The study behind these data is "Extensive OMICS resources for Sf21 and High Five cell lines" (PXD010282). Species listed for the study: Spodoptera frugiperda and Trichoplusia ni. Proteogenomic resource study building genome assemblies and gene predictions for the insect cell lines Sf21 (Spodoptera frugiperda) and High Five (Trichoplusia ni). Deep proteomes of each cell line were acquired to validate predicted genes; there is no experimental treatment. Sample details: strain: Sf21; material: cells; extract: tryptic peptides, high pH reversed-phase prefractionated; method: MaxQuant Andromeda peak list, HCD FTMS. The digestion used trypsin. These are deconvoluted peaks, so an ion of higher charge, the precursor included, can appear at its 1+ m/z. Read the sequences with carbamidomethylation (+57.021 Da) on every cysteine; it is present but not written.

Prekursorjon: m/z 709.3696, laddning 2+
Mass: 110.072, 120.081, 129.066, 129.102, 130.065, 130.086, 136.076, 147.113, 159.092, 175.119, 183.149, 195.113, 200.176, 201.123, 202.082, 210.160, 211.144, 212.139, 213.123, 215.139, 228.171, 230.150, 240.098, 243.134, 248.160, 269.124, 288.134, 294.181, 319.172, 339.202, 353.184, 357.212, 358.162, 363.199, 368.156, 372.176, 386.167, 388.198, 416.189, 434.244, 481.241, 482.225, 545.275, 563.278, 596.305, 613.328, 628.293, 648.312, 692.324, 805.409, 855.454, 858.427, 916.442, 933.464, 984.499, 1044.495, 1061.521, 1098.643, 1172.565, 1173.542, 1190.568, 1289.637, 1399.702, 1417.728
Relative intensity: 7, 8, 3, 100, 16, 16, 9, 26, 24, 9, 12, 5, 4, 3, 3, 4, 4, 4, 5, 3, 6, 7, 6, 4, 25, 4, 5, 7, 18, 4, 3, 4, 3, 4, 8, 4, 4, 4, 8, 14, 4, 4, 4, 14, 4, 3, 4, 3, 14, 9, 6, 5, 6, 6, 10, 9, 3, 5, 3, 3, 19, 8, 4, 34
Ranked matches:
* KVEQQLEEWTK (0.99)
Formula: C63H100N16O21
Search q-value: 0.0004
Measured neutral mass: 1416.725 Da
Order not shown by the fragments: none
Labelled peaks: y1 147.11 | y2 248.16 | y3 434.24 | y4 563.28 | y5 692.32 | y6 805.41 | y7 933.46 | y8 1061.52 | y9 1190.57 | y10 1289.64 | b2 228.17 | b3 357.21 | b5 613.33 | b7 855.45 | b8 984.50 | y1-18 129.10 | y1-17 130.09 | y2-18 230.15 | y4-18 545.28 | y7-17 916.44 | y8-17 1044.50 | y9-18 1172.57 | y9-17 1173.54 | b2-18 210.16 | b2-17 211.14 | b3-18 339.20 | b5-17 596.31 | a2 200.18 | p 1417.73 | internal-LE-28 215.14 | internal-LE 243.13 | internal-WT 288.13 | internal-EQQ-18 368.16 | internal-LEE 372.18 | internal-EQQ 386.17 | immonium W 159.09